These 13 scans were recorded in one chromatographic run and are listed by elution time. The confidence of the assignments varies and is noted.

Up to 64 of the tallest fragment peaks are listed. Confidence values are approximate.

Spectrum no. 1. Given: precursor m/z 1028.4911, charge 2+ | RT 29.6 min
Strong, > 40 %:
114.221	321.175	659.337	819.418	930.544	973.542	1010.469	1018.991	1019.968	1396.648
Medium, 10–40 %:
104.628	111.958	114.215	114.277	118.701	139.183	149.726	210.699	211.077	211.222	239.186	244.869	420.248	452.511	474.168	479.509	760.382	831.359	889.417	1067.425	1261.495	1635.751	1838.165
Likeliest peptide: GSASDKLTESTADKDEVSSK via the M+1 peak, fairly confident, 90%
Chemical formula: C82H139N23O38 | Theoretical neutral mass: 2053.9651 Da | Matched intensity: 36%
Marked peaks: 321.175 (y3); 420.248 (y4); 1396.648 (y13); 819.418 (y15^2); 659.337 (b7); 760.382 (b8); 889.417 (b9); 1635.751 (b16); 1018.991 (parent-H2O^2)

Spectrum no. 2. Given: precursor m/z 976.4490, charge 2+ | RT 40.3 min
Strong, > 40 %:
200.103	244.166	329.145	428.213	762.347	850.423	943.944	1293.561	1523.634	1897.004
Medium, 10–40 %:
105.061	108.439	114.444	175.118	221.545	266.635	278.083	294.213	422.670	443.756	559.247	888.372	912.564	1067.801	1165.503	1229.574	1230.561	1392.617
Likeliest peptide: AQEVMVQEEAEEM[Oxidation]QKR via the M+1 peak, fairly confident, 90%
Chemical formula: C78H131N23O31S2 | Theoretical neutral mass: 1949.8823 Da | Matched intensity: 51%
Marked peaks: 175.118 (y1); 1165.503 (y9); 1293.561 (y10); 1392.617 (y11); 762.347 (y12^2); 200.103 (b2); 329.145 (b3); 428.213 (b4); 559.247 (b5); 1229.574 (y10-CH4SO); 943.944 (parent-CH4SO^2)

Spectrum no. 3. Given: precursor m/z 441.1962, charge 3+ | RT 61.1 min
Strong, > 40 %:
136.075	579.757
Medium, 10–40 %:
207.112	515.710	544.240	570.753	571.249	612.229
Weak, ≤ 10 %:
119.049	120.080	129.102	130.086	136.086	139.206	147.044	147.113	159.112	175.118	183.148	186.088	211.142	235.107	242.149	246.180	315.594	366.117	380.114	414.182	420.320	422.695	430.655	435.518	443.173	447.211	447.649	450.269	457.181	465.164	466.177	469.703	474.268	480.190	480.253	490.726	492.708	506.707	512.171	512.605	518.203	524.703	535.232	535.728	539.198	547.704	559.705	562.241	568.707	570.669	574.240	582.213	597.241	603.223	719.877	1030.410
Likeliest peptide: YANENELGFVK, carrying a calcium ion in place of two protons (+37.947 Da) at an undetermined site, fairly confident, 90%
Marked peaks: 147.113 (y1); 246.180 (y2); 450.269 (y4); 422.695 (y7^2); 544.240 (y9^2); 579.757 (y10^2); 235.107 (b2); 129.102 (y1-H2O); 130.086 (y1-NH3); 414.182 (y7-NH3^2); 535.232 (y9-H2O^2); 535.728 (y9-NH3^2); 570.753 (y10-H2O^2); 571.249 (y10-NH3^2); 207.112 (a2); 435.518 (parent-NH3^3); 186.088 (int. AN); 120.080 (immonium F); 136.075 (immonium Y)

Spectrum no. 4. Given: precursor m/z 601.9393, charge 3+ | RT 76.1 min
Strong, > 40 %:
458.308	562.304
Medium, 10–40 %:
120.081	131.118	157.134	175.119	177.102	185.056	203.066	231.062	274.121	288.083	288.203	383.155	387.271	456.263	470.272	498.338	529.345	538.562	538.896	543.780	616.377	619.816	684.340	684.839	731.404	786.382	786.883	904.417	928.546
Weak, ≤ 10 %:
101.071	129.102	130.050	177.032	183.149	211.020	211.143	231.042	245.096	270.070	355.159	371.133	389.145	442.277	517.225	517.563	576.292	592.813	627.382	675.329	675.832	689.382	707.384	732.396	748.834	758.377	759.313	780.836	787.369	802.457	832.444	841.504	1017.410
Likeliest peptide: DDGFEDPDVWRPPTR via the M+2 peak, fairly confident, 90%
Chemical formula: C79H112N22O27 | Theoretical neutral mass: 1800.8067 Da | Matched intensity: 42%
Marked peaks: 175.119 (y1); 470.272 (y4); 456.263 (y7^2); 562.304 (y9^2); 619.816 (y10^2); 684.340 (y11^2); 786.382 (y13^2); 231.062 (b2); 288.083 (b3); 675.329 (y11-H2O^2); 270.070 (b3-H2O); 203.066 (a2); 120.081 (immonium F); 675.832 (y11-H2O^2+i); 684.839 (y11^2+i); 786.883 (y13^2+i)

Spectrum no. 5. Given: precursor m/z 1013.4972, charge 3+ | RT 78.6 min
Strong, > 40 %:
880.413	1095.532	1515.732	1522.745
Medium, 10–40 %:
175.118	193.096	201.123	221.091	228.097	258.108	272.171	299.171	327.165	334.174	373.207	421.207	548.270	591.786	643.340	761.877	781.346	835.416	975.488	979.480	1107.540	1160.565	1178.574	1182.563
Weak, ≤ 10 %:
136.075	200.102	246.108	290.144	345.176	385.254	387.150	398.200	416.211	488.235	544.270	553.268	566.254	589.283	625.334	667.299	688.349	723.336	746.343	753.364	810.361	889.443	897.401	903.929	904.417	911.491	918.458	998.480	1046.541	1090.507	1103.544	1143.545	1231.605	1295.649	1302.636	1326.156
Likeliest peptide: ADAEPDAARPPAGANSIMAAGGAGGEM[Oxidation]LSLPR via the M+1 peak, fairly confident, 90%
Chemical formula: C125H205N39O45S2 | Theoretical neutral mass: 3036.4393 Da | Matched intensity: 16%
Marked peaks: 175.118 (y1); 272.171 (y2); 385.254 (y3); 975.488 (y9); 1103.544 (y11); 1160.565 (y12); 1231.605 (y13); 1302.636 (y14); 1326.156 (y28^2); 258.108 (b3); 387.150 (b4); 897.401 (b9); 746.343 (b16^2); 903.929 (b19^2); 911.491 (y9-CH4SO); 1143.545 (y12-NH3)

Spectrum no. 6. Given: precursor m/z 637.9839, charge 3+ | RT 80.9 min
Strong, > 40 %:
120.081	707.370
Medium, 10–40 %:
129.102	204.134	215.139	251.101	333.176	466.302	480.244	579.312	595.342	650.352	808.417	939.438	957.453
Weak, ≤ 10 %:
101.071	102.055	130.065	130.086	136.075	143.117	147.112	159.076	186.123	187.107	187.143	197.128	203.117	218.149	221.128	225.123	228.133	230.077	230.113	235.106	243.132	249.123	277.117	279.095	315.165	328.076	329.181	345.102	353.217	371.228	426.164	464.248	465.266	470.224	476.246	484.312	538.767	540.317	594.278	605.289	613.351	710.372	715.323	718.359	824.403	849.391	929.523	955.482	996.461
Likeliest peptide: ELKLEN[Deamidated]NDFTGAVFEGK, leaning, 80%; ELKLENN[Deamidated]DFTGAVFEGK, doubtful, 20%
Marked peaks for the first candidate: 147.112 (y1); 204.134 (y2); 333.176 (y3); 480.244 (y4); 579.312 (y5); 650.352 (y6); 707.370 (y7); 808.417 (y8); 955.482 (y9); 243.132 (b2); 371.228 (b3); 484.312 (b4); 613.351 (b5); 957.453 (b8); 129.102 (y1-H2O); 130.086 (y1-NH3); 186.123 (y2-H2O); 187.107 (y2-NH3); 315.165 (y3-H2O); 225.123 (b2-H2O); 353.217 (b3-H2O); 466.302 (b4-H2O); 595.342 (b5-H2O); 710.372 (b6-H2O); 824.403 (b7-H2O); 939.438 (b8-H2O); 470.224 (b8-H2O^2); 594.278 (b10-H2O^2); 102.055 (a1); 215.139 (a2); 159.076 (int. TG); 221.128 (int. FT-CO); 228.133 (int. GAV); 230.077 (int. N[Deamidated]N); 230.113 (int. TGA); 249.123 (int. FT); 277.117 (int. FE); 329.181 (int. TGAV); 345.102 (int. N[Deamidated]ND); 120.081 (immonium F)

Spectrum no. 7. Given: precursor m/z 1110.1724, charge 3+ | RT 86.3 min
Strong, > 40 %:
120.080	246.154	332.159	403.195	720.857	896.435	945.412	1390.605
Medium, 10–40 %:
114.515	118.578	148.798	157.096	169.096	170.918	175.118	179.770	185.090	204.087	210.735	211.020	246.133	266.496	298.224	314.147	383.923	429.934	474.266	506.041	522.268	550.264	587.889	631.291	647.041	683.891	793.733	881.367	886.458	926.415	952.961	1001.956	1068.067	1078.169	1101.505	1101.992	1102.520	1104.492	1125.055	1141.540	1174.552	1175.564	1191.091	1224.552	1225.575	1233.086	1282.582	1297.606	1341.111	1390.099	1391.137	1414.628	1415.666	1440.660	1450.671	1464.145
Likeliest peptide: SPFAFSEDTGSSIIGPQS[Phospho]PGREDLPSDIDAR, fairly confident, 90%
Chemical formula: C139H215N38O55P | Theoretical neutral mass: 3327.4933 Da | Matched intensity: 59%
Marked peaks: 175.118 (y1); 246.154 (y2); 474.266 (y4); 886.458 (y8); 720.857 (y13^2); 945.412 (y17^2); 1001.956 (y18^2); 1224.552 (y23^2); 1390.099 (y26^2); 185.090 (b2); 332.159 (b3); 403.195 (b4); 550.264 (b5); 881.367 (b8); 896.435 (y17-H3PO4^2); 952.961 (y18-H3PO4^2); 1125.055 (y22-H3PO4^2); 1175.564 (y23-H3PO4^2); 1233.086 (y24-H3PO4^2); 1297.606 (y25-H3PO4^2); 1341.111 (y26-H3PO4^2); 314.147 (b3-H2O); 157.096 (a2); 522.268 (a5); 1104.492 (parent-NH3^3); 120.080 (immonium F); 1390.605 (y26^2+i)

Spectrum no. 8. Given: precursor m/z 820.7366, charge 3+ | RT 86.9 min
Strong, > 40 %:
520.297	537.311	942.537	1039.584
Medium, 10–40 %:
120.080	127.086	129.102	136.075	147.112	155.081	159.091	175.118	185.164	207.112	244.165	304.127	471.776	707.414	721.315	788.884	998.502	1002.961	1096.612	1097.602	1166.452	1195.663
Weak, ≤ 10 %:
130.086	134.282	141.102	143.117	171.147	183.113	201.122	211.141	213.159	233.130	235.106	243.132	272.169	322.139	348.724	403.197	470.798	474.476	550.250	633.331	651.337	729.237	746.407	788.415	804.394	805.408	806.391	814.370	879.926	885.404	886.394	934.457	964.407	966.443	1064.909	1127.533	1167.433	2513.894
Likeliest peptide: SFSVEEENEDVVGPPVLNFQPK, confident, 99%
Chemical formula: C110H166N26O38 | Theoretical neutral mass: 2459.1856 Da | Matched intensity: 53%
Marked peaks: 147.112 (y1); 244.165 (y2); 633.331 (y5); 746.407 (y6); 942.537 (y8); 471.776 (y8^2); 1039.584 (y9); 520.297 (y9^2); 1096.612 (y10); 1195.663 (y11); 235.106 (b2); 322.139 (b3); 550.250 (b5); 1166.452 (b10); 129.102 (y1-H2O); 130.086 (y1-NH3); 304.127 (b3-H2O); 403.197 (b4-H2O); 207.112 (a2); 127.086 (int. GP-CO); 155.081 (int. GP); 185.164 (int. VL-CO); 213.159 (int. VL); 120.080 (immonium F)

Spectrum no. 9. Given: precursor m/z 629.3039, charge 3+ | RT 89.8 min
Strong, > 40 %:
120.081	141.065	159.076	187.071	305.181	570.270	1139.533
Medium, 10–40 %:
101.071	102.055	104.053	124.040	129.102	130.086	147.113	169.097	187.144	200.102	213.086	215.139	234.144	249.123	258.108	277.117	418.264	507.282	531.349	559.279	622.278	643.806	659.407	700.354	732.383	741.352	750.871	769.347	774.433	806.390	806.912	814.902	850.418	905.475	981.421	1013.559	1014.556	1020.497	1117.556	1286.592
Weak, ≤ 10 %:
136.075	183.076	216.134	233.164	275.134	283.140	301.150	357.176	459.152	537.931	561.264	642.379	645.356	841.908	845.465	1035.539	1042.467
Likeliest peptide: unknown

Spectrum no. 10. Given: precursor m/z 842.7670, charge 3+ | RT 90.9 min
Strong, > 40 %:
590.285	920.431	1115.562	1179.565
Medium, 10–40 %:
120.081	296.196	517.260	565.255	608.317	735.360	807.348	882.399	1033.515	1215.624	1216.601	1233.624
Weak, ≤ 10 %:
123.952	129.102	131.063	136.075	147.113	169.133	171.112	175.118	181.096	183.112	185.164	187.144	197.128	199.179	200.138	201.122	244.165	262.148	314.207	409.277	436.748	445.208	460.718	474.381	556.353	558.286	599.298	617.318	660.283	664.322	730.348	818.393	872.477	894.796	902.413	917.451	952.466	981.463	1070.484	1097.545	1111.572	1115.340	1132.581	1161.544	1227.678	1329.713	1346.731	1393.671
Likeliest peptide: DKDATEFIIVTIPTVM[Oxidation]AVSESSR via the M+1 peak, confident, 99%
Chemical formula: C109H181N27O39S | Theoretical neutral mass: 2524.2731 Da | Matched intensity: 78%
Marked peaks: 175.118 (y1); 262.148 (y2); 565.255 (y5); 664.322 (y6); 735.360 (y7); 882.399 (y8); 981.463 (y9); 1179.565 (y11); 590.285 (y11^2); 660.283 (b6); 807.348 (b7); 920.431 (b8); 460.718 (b8^2); 1033.515 (b9); 517.260 (b9^2); 1132.581 (b10); 1233.624 (b11); 617.318 (b11^2); 818.393 (y8-CH4SO); 1161.544 (y11-H2O); 902.413 (b8-H2O); 1115.562 (b10-NH3); 558.286 (b10-NH3^2); 1215.624 (b11-H2O); 1216.601 (b11-NH3); 608.317 (b11-H2O^2); 171.112 (int. AV); 183.112 (int. VT-H2O); 201.122 (int. VT); 296.196 (int. IVT-H2O); 314.207 (int. IVT); 445.208 (int. PTVM[Oxidation]); 120.081 (immonium F)

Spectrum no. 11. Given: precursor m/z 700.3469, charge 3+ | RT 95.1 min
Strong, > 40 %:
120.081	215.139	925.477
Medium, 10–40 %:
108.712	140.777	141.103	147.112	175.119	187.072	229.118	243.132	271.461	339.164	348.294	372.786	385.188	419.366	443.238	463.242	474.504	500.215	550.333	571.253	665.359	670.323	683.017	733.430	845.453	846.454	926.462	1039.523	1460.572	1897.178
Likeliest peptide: LEPMGVDAVFNPYDLYVR via the M+1 peak, fairly confident, 90%
Chemical formula: C97H144N22O28S | Theoretical neutral mass: 2097.0241 Da | Matched intensity: 59%
Marked peaks: 175.119 (y1); 550.333 (y4); 665.359 (y5); 925.477 (y7); 463.242 (y7^2); 1039.523 (y8); 243.132 (b2); 215.139 (a2); 187.072 (int. DA); 229.118 (int. DL); 385.188 (int. PMGV); 500.215 (int. PMGVD); 571.253 (int. PMGVDA); 120.081 (immonium F)

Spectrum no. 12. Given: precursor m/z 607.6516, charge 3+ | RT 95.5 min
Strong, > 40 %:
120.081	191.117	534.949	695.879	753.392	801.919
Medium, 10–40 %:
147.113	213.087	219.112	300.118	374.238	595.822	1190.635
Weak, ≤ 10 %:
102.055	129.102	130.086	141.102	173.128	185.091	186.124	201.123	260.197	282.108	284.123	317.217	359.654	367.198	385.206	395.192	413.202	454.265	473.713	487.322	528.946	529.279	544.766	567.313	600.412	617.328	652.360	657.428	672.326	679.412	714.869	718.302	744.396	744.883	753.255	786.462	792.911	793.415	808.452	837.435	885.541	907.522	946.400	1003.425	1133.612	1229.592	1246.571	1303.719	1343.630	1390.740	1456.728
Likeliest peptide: FAPDSIGPEVEGLIGGLK + a sodium ion in place of a proton (+21.982 Da) (site open), fairly confident, 90%
Marked peaks: 147.113 (y1); 260.197 (y2); 317.217 (y3); 374.238 (y4); 487.322 (y5); 600.412 (y6); 657.428 (y7); 808.452 (y8); 907.522 (y9); 454.265 (y9^2); 1133.612 (y11); 567.313 (y11^2); 1190.635 (y12); 595.822 (y12^2); 1303.719 (y13); 652.360 (y13^2); 1390.740 (y14); 695.879 (y14^2); 753.392 (y15^2); 801.919 (y16^2); 534.949 (y16^3); 837.435 (y17^2); 219.112 (b2); 129.102 (y1-H2O); 130.086 (y1-NH3); 744.883 (y15-NH3^2); 792.911 (y16-H2O^2); 191.117 (a2); 173.128 (int. SI-CO); 185.091 (int. PD-CO); 201.123 (int. SI); 213.087 (int. PD); 282.108 (int. PDS-H2O); 284.123 (int. APD); 300.118 (int. PDS); 413.202 (int. PDSI); 102.055 (immonium E); 120.081 (immonium F); 793.415 (y16-H2O^2+i)

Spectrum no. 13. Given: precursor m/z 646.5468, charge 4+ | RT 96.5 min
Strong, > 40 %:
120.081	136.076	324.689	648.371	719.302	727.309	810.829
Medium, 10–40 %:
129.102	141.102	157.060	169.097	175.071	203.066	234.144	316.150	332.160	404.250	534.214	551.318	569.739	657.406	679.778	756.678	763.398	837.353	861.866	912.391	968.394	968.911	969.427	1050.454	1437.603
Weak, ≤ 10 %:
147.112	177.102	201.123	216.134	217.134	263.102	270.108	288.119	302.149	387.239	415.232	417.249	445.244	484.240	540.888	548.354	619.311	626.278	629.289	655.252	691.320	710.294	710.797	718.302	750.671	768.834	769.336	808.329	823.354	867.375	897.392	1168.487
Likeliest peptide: SDIPAYLTGEVPGDYGFDPFGLSK with a potassium ion in place of a proton (+37.956 Da) (unlocalised), fairly confident, 90%
Marked peaks: 147.112 (y1); 234.144 (y2); 404.250 (y4); 551.318 (y5); 648.371 (y6); 324.689 (y6^2); 763.398 (y7); 1437.603 (y13); 719.302 (y13^2); 768.834 (y14^2); 861.866 (y16^2); 912.391 (y17^2); 1050.454 (y19^2); 203.066 (b2); 316.150 (b3); 484.240 (b5); 129.102 (y1-H2O); 216.134 (y2-H2O); 710.294 (y13-H2O^2); 710.797 (y13-NH3^2); 629.289 (b6-H2O); 175.071 (a2); 141.102 (int. PA-CO); 169.097 (int. PA); 201.123 (int. LS); 263.102 (int. FD); 270.108 (int. TGE-H2O); 288.119 (int. TGE); 302.149 (int. PFG); 332.160 (int. PAY); 415.232 (int. PFGL); 445.244 (int. IPAY); 120.081 (immonium F); 136.076 (immonium Y); 769.336 (y14^2+i)

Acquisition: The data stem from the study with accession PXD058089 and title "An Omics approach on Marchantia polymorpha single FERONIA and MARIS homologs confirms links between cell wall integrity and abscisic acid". Material from Marchantia polymorpha was analysed. Recorded for this sample: run type: fraction series; material: thallus with rhizoids; pooled conditions: Tak-1, Tak-2, Mpfer-1, Mpmri-1; extract: strong cation exchange fractionation; fraction: SCX fraction 6. Proteolytic enzyme: trypsin. How were the spectra acquired? On Q Exactive Plus, using HCD.